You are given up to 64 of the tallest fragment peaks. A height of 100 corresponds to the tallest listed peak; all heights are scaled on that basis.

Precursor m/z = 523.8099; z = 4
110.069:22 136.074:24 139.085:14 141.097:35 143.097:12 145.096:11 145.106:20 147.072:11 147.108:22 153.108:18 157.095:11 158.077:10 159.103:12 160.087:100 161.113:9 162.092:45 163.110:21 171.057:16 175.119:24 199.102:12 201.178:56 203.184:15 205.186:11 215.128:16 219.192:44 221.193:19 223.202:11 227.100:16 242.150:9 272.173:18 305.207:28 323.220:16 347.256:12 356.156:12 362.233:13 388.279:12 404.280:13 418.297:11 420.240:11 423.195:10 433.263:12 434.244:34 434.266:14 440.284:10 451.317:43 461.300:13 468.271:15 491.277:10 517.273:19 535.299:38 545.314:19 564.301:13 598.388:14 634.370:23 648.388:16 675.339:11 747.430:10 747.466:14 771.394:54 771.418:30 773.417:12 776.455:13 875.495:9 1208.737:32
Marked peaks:
* 175.12 = y1
* 535.30 = b2
* 545.31 = y4
* 648.39 = b3
* 771.39 = y6
* 776.46 = b4
* 1208.74 = b5
Leading candidate: [+304.2054]-ETLQK[+304.2054]LPEEIQR
Confidence: 75%
Also possible: other (prob. 25%)
Neutral mass: 2091.210 Da

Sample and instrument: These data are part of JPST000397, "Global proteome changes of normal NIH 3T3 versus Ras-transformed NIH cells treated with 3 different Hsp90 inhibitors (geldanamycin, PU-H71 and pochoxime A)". Sample source (organism): Mus musculus. Experimental condition: material: cultured fibroblast cells; time: 24 h treatment; medium: DMEM with 10% fetal bovine serum; mixed in run: normal NIH-3T3 and Ras-transformed NIH-3T3 cells treated with vehicle (DMSO), geldanamycin, PU-H71 or pochoxime A. Proteolytic enzyme: trypsin. Spectra were acquired on TripleTOF 5600.